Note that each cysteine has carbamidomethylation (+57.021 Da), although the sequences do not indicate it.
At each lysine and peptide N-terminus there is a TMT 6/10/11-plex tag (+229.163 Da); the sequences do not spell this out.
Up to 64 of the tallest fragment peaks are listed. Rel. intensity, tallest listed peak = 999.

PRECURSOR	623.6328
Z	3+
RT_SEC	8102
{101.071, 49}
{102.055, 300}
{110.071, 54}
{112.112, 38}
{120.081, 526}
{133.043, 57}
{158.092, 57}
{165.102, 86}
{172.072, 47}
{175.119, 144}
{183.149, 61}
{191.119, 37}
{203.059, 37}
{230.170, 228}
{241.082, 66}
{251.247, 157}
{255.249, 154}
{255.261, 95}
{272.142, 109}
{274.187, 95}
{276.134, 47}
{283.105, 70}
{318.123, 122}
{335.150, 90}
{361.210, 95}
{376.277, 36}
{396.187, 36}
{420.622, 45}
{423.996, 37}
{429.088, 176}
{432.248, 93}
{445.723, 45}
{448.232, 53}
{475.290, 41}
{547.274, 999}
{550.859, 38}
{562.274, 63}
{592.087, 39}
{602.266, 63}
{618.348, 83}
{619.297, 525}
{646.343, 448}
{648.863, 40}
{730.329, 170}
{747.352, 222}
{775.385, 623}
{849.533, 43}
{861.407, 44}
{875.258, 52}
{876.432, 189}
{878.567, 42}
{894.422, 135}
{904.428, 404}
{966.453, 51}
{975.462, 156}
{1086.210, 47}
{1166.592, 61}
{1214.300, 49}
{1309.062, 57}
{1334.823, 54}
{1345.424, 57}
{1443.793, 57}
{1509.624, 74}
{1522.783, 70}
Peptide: MADVEEAFQGNLCR (99%)
Chemical formula: C75[13C]4H126N21[15N]O26S2
Precursor error: +0.3 ppm
Matched intensity: 72%
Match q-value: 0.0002
Source protein: Xanthine dehydrogenase/oxidase (A0A3Q2CXN6)
Precursor neutral mass: 1867.877 Da
Fragment matches: 101.07 [immonium Q], 102.06 [immonium E], 120.08 [immonium F], 133.04 [immonium C(cam)], 158.09 [y1-NH3], 172.07 [internal GN], 175.12 [y1], 230.17 [intact tag], 276.13 [internal FQ], 318.12 [y2-NH3], 335.15 [y2], 361.21 [b1], 432.25 [b2], 448.23 [y3], 547.27 [b3], 562.27 [y4], 602.27 [y5-NH3], 618.35 [a4], 619.30 [y5], 646.34 [b4], 730.33 [y6-NH3], 747.35 [y6], 775.39 [b5], 876.43 [a6], 894.42 [y7], 904.43 [b6], 975.46 [b7]

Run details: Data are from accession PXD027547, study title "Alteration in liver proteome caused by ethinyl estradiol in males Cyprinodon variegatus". The sample originates from Cyprinodon variegatus. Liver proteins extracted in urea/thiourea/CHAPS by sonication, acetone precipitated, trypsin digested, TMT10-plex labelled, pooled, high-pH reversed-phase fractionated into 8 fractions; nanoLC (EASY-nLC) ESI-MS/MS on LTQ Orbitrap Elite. Sample conditions: run type: fraction series; material: liver; sex: male; TMT mix: 5 ethinyl estradiol 100 ng/L pools and 5 solvent control (DMSO) pools; time: 7 days exposure. Proteins were subjected to digestion with trypsin. Acquisition instrument: LTQ Orbitrap Elite.